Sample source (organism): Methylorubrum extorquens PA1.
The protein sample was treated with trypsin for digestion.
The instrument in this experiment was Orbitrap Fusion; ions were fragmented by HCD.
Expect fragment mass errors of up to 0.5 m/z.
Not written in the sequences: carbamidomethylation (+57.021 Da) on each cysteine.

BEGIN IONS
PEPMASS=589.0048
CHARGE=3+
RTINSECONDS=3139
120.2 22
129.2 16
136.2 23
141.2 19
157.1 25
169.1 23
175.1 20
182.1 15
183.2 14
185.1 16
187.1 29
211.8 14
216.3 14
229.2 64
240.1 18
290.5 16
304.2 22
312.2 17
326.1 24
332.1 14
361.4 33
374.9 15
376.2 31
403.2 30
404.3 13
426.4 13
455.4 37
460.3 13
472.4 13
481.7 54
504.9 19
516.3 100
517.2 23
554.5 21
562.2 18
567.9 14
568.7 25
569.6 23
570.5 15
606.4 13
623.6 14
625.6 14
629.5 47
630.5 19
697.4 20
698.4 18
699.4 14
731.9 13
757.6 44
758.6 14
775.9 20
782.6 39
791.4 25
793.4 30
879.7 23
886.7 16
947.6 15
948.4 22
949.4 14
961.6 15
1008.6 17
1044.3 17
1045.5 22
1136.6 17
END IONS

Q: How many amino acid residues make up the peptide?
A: Its length is 15 residues.

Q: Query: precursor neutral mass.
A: Computed: 1763.993 Da. Method: (m/z − 1.00728) × 3.

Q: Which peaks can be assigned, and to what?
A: 175.1 = y1+, 304.2 = y2+, 376.2 = b7++, 403.2 = y3+, 455.4 = b4+, 504.9 = b9++, 516.3 = y4+, 517.2 = y4+ isotope, 554.5 = b5+, 606.4 = y10++, 625.6 = b11++, 629.5 = y5+, 630.5 = y5+ isotope, 757.6 = y6+, 758.6 = y6+ isotope, 879.7 = b8+, 1008.6 = b9+, 1136.6 = b10+

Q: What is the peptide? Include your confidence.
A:
1) AINRVPVEEQILVER: 99%